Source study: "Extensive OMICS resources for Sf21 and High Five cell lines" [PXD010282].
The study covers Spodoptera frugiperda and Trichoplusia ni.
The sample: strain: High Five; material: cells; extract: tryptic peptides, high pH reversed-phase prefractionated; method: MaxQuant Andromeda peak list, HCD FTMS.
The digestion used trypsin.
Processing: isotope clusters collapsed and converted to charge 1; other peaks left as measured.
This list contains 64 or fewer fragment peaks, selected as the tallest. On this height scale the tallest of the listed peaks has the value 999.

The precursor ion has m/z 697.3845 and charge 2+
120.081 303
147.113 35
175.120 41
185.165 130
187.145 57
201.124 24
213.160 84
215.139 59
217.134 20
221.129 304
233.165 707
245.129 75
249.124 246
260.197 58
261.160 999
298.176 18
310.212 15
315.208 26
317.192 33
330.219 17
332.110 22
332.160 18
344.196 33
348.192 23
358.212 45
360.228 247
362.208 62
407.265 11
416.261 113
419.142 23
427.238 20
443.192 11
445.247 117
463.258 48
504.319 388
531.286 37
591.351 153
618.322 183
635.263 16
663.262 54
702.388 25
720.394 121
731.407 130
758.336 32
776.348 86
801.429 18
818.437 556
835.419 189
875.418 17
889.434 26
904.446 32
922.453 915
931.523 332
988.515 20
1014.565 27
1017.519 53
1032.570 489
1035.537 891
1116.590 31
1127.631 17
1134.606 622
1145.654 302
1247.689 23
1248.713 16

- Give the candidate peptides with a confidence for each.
  TFLTLSLSDVAAR 0.99

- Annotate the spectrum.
  * 120.08 = F immonium
* 175.12 = y1
* 221.13 = a2
* 249.12 = b2
* 317.19 = y3
* 344.20 = b3-H2O
* 362.21 = b3
* 416.26 = y4
* 445.25 = b4-H2O
* 463.26 = b4
* 531.29 = y5
* 618.32 = y6
* 731.41 = y7
* 818.44 = y8
* 931.52 = y9
* 1014.57 = y10-H2O
* 1032.57 = y10
* 1145.65 = y11

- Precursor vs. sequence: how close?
  With a calculated m/z of 697.3879, the error comes to -4.9 ppm.